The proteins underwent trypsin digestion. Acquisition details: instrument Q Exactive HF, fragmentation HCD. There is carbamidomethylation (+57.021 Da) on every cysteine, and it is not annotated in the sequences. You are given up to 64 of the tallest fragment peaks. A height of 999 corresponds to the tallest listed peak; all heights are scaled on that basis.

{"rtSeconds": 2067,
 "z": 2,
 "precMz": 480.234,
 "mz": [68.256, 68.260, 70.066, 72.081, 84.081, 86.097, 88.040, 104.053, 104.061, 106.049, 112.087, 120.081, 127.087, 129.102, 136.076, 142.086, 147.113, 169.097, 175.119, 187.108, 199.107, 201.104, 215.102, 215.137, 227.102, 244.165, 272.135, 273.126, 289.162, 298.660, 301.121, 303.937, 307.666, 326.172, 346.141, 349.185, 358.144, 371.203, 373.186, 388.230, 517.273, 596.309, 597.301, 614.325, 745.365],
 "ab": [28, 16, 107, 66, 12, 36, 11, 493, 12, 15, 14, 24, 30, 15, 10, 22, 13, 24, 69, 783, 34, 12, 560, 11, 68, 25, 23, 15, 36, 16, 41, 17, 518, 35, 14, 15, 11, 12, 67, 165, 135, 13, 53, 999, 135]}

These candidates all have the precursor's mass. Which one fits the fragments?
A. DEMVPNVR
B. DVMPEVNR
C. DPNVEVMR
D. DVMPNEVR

B, peptide DVMPEVNR. Matched b and y ions by option: 2 for A, 10 for B, 1 for C and 8 for D.

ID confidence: 0.99
Peak annotations: 614.325 y5, 187.108 a2, 215.102 b2, 307.666 y5++, 104.053 immonium M, 388.230 y3, 517.273 y4, 745.365 y6, 70.066 immonium P, 175.119 y1, 227.102 int. PE, 373.186 y6++, 72.081 immonium V, 597.301 y5-NH3, 289.162 y2, 326.172 int. PEV, 199.107 int. PE-CO, 272.135 y2-NH3, 298.660 y5-H2O++, 346.141 b3, 112.087 immonium R-NH3, 596.309 y5-H2O, 371.203 y3-NH3, 88.040 a1, 358.144 int. MPE